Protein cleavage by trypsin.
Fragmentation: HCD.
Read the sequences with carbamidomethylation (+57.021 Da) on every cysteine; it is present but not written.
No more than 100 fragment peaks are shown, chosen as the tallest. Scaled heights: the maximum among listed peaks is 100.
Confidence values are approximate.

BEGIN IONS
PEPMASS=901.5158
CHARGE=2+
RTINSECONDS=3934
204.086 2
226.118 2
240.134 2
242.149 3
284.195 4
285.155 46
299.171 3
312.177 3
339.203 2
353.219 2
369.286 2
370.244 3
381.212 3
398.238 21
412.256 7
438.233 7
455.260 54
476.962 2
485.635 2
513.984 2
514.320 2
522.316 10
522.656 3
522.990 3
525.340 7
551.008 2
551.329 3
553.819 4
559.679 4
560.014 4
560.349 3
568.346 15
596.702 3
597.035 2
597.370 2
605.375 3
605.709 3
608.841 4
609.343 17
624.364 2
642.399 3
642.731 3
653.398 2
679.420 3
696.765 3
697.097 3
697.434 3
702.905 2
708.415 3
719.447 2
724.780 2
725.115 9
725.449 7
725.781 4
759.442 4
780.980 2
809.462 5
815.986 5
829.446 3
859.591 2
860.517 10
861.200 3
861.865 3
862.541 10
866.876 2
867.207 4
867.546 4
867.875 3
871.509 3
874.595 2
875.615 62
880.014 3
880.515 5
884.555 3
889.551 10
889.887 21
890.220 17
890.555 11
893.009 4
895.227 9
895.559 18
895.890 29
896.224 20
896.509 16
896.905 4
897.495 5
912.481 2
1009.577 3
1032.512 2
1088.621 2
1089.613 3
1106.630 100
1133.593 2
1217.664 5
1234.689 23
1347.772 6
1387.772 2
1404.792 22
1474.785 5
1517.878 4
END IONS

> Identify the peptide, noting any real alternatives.
1. [Carbamyl]-QLLGLQPISTVSPLHR	secure

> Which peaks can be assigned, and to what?
226.118: int. QP, 242.149: int. LQ, 284.195: int. LLG, 285.155: b2, 299.171: int. GLQ, 312.177: y2, 339.203: int. LQP, 370.244: a3, 381.212: b3-NH3, 398.238: b3, 412.256: int. LGLQ, 438.233: b4-NH3, 455.260: b4, 522.316: y4, 553.819: y10²⁺, 568.346: b5, 608.841: y11-H2O²⁺, 609.343: y5, 702.905: y13²⁺, 708.415: y6, 759.442: y14²⁺, 809.462: y7, 815.986: y15²⁺, 893.009: precursor-NH3²⁺, 1009.577: y9, 1088.621: y10-H2O, 1089.613: y10-NH3, 1106.630: y10, 1217.664: y11-NH3, 1234.689: y11, 1347.772: y12, 1387.772: y13-NH3, 1404.792: y13, 1517.878: y14

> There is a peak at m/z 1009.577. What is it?
The peak at m/z 1009.577 is assigned to y9, which represents the last 9 residues (ISTVSPLHR), charge 1+.

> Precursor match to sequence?
The theoretical value, m/z 901.5178, yields a relative error of -2.2 ppm.

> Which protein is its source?
Protein mono-ADP-ribosyltransferase PARP4 (PARP4, Q9UKK3), residues 1702 to 1717.